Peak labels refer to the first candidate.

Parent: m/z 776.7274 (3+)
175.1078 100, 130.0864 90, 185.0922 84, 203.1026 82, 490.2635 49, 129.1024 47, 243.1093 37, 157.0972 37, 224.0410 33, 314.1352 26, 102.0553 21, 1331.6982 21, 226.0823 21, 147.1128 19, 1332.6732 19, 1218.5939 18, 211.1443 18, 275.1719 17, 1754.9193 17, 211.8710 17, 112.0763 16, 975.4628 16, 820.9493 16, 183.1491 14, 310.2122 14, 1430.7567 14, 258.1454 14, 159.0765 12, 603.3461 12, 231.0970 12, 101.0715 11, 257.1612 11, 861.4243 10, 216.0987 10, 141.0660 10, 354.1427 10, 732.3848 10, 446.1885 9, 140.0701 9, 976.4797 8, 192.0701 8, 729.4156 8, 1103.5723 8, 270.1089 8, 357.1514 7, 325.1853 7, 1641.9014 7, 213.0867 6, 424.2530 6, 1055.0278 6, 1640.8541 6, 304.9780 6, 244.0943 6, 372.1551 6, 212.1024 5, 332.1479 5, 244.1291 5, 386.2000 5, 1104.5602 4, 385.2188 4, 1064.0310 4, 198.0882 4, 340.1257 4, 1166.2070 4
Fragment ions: 175.11 a2, 130.09 y1-NH3, 185.09 b2-H2O, 203.10 b2, 490.26 y4, 129.10 y1-H2O, 243.11 int. NQ, 314.14 b3-H2O, 102.06 immonium E, 1331.70 y11, 226.08 int. EN-H2O, 147.11 y1, 1218.59 y10, 211.14 int. PL, 275.17 y2, 1754.92 y15, 975.46 y8, 820.95 y14^2, 183.15 int. PL-CO, 310.21 int. PLV, 1430.76 y12, 258.15 y2-NH3, 603.35 y5, 231.10 int. TE, 101.07 immonium Q, 257.16 y2-H2O, 861.42 y7, 216.10 int. SQ, 732.38 y6, 446.19 b4, 1103.57 y9, 357.15 int. NQN, 325.19 int. NPL, 213.09 int. TE-H2O, 424.25 int. NPLV, 1055.03 y18-NH3^2, 1640.85 y14, 244.09 int. EN, 212.10 int. NP, 332.15 b3, 244.13 int. DK, 386.20 y3-NH3, 385.22 y3-H2O, 198.09 int. SQ-H2O
Ranked matches:
1. TTENQNPLVLDKNEEISQQK 99%
Monoisotopic mass: 2327.1605 Da; Intensity explained: 80%; Bond coverage: 16 of 19; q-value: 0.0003; Neutral mass: 2327.160 Da; Residues whose order the peaks leave open: P7-L8, S17-Q18

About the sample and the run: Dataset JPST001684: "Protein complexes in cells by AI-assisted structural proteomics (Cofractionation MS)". Origin (species): Bacillus subtilis subsp. subtilis str. 168. The sample: strain: 168. Cleaved with trypsin. Acquisition instrument: Q Exactive.